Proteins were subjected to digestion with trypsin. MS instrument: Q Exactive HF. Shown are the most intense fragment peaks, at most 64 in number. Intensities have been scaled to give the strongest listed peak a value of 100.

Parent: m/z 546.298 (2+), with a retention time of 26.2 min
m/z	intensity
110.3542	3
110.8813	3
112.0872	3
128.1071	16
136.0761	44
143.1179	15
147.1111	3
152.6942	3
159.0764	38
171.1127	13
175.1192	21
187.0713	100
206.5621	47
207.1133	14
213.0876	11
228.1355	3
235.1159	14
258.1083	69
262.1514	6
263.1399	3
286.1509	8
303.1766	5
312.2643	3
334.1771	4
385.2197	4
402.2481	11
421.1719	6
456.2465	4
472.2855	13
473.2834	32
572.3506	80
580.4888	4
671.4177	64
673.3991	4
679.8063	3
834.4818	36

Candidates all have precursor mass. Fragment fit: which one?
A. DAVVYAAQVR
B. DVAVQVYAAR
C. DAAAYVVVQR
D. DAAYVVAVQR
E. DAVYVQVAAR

It's D: DAAYVVAVQR. b and y ions matched in the spectrum: 4 for A, 1 for B, 6 for C, 10 for D and 2 for E.

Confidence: 0.99
Peak assignments: 112.09 immonium R-NH3 | 136.08 immonium Y | 143.12 internal VA-CO | 159.08 a2 | 171.11 internal VA | 175.12 y1 | 187.07 b2 | 228.14 internal VQ | 258.11 b3 | 263.14 internal YV | 286.15 y2-NH3 | 303.18 y2 | 334.18 internal AYV | 385.22 y3-NH3 | 402.25 y3 | 421.17 b4 | 473.28 y4 | 572.35 y5 | 671.42 y6 | 834.48 y7